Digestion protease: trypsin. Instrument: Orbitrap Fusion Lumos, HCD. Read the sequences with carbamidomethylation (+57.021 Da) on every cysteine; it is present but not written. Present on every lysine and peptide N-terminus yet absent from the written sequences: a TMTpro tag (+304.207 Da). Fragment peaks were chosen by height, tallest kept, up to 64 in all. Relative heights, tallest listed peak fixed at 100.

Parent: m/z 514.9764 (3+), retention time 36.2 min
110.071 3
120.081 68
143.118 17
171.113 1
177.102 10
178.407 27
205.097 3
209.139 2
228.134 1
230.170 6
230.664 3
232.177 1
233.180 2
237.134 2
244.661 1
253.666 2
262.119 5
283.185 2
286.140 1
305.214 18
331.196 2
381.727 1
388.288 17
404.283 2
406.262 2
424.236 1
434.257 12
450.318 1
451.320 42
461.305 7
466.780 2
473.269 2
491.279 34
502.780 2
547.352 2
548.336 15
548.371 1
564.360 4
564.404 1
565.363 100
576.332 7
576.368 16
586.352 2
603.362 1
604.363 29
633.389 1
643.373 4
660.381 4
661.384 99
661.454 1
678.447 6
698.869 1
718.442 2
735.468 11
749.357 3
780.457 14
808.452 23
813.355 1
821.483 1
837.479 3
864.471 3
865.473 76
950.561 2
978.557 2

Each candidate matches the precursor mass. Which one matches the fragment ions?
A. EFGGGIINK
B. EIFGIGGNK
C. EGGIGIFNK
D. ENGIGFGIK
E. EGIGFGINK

(E)

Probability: 99%
Explained peaks: 451.320: y1, 565.363: y2, 283.185: y2^2+, 678.447: y3, 735.468: y4, 434.257: b1, 491.279: b2, 604.363: b3, 661.384: b4, 808.452: b5, 865.473: b6, 978.557: b7, 547.352: y2-18, 548.336: y2-17, 718.442: y4-17, 473.269: b2-18, 586.352: b3-18, 643.373: b4-18, 406.262: a1, 576.368: a3, 633.389: a4, 780.457: a5, 837.479: a6, 950.561: a7, 143.118: GI-28 internal, 171.113: GI internal, 177.102: GF-28 internal, 205.097: GF internal, 228.134: IN internal, 262.119: GFG internal, 120.081: imm F, 305.214: tag ion